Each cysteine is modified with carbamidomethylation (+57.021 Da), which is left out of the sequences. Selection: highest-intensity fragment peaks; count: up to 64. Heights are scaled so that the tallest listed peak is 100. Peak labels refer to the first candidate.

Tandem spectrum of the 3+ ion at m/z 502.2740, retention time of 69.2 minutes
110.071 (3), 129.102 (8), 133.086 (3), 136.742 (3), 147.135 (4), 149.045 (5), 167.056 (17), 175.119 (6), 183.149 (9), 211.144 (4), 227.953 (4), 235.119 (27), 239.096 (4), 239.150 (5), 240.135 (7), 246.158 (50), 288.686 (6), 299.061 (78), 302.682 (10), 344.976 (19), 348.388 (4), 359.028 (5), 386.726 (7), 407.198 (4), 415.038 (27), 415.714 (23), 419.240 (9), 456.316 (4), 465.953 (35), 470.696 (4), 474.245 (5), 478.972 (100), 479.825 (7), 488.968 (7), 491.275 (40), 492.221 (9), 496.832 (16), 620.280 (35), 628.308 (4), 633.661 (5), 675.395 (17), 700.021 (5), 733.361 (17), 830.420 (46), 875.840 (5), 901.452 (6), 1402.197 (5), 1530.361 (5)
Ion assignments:
y1 175.119
y2 246.158
y4 492.221
y5 620.280
y6 733.361
y7 830.420
y7^2 415.714
y8 901.452
b4 491.275
b5^2 302.682
b6 675.395
b7^2 386.726
y7-NH3^2 407.198
b2-H2O 239.150
b2-NH3 240.135
b4-NH3 474.245
int(PHLA) 419.240
imm(H) 110.071
Best candidate: KQPHLAPLQMDAR [very high, 99%]
Chemical formula: C65H109N21O18S; Calculated monoisotopic mass: 1503.7980 Da; Precursor error: +1.4 ppm; Intensity explained: 41%; Backbone bonds with an ion: 8 of 12; Protein: AT-rich interactive domain-containing protein 3B (ARID3B, Q8IVW6); Residues: 16-28; Taxon: Homo sapiens; Order taken from the database: K1-H4, M10-D11

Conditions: This sample is of Homo sapiens origin. How were the ions fragmented? By HCD.